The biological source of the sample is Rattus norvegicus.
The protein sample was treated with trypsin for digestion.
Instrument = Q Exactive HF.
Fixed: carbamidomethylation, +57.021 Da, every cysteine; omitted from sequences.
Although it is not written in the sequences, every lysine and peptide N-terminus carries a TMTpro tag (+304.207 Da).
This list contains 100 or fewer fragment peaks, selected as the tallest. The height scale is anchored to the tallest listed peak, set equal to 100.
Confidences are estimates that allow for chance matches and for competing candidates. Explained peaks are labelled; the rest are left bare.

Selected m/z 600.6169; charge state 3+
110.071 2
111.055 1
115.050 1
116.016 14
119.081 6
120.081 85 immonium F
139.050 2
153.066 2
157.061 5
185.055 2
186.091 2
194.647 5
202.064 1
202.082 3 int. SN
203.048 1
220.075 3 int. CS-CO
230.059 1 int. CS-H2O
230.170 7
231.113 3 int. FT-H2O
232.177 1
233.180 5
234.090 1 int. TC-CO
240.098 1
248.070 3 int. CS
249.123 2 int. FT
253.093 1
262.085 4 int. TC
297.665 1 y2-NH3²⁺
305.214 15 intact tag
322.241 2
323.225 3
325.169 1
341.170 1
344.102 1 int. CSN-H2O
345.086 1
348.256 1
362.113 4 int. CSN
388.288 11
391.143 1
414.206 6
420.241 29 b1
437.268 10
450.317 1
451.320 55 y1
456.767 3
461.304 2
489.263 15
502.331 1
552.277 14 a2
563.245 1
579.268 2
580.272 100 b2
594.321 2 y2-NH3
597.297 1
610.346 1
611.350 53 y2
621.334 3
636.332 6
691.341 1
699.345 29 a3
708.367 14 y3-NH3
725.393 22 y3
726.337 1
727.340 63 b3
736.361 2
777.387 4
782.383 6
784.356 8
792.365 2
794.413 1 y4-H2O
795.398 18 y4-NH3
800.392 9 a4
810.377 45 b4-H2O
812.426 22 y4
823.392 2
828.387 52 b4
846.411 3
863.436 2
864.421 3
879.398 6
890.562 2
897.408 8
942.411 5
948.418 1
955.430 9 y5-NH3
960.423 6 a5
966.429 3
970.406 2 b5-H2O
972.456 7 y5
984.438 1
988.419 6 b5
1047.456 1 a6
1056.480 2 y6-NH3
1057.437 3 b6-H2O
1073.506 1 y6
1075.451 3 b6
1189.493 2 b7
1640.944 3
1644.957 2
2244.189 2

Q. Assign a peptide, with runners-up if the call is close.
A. {"DCFTCSNCK": "almost certain, 99%"}

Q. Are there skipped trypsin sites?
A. None present.